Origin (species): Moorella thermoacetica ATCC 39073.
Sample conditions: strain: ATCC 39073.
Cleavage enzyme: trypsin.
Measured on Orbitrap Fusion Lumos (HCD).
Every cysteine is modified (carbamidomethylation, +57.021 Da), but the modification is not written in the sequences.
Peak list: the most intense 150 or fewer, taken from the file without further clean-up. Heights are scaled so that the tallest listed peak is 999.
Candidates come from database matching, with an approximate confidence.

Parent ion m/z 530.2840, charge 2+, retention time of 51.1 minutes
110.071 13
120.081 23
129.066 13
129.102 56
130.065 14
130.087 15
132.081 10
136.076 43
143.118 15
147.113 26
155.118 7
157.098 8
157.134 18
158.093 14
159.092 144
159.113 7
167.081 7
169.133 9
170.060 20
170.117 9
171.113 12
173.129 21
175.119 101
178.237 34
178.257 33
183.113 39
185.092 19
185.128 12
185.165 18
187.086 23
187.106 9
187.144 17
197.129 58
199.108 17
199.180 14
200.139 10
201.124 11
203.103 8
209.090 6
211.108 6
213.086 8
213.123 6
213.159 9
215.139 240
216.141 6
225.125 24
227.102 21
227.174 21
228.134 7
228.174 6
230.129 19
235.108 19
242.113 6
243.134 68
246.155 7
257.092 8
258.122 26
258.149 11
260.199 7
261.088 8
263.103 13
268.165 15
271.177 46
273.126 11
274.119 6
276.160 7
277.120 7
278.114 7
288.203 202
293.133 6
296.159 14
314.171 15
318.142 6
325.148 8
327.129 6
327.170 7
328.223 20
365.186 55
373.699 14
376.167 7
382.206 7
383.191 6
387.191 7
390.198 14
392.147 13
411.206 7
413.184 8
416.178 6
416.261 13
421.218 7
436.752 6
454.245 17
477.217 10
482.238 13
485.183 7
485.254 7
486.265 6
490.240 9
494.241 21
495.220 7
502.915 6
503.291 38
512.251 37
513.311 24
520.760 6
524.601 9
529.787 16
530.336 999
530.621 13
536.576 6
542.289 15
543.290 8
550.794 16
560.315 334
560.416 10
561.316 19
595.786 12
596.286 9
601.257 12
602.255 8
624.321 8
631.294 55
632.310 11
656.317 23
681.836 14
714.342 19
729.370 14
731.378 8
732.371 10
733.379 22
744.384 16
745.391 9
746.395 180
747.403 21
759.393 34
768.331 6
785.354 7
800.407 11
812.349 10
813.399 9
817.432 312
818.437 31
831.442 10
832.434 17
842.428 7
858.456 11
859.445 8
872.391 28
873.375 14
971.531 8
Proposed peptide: EIAWGSQIR - very high
Modifications: none | Theoretical neutral mass: 1058.5509 Da | Error: +2.4 ppm | Bonds covered: 7 of 8 | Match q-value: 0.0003 | Precursor neutral mass: 1058.553 Da
Peak annotations: y(5) = 560.315, y(7) = 817.432, a(2) = 215.139, y(2) = 288.203, y(6) = 746.395, imm(W) = 159.092, y(1) = 175.119, b(2) = 243.134, y(6)-NH3++ = 365.186, y(2)-NH3 = 271.177, y(4) = 503.291, y(7) 13C = 818.437, int. AW = 258.122, b(2)-H2O = 225.125, y(6) 13C = 747.403, int. AW-CO = 230.129, y(5) 13C = 561.316, int. IA-CO = 157.134, b(3) = 314.171, b(3)-H2O = 296.159, y(6)++ = 373.699, y(6)-NH3 = 729.370, y(1)-NH3 = 158.093, b(4)-H2O = 482.238, y(3) = 416.261, int. IA = 185.128, y(7)-NH3 = 800.407, y(4)-NH3 = 486.265, a(2) 13C = 216.141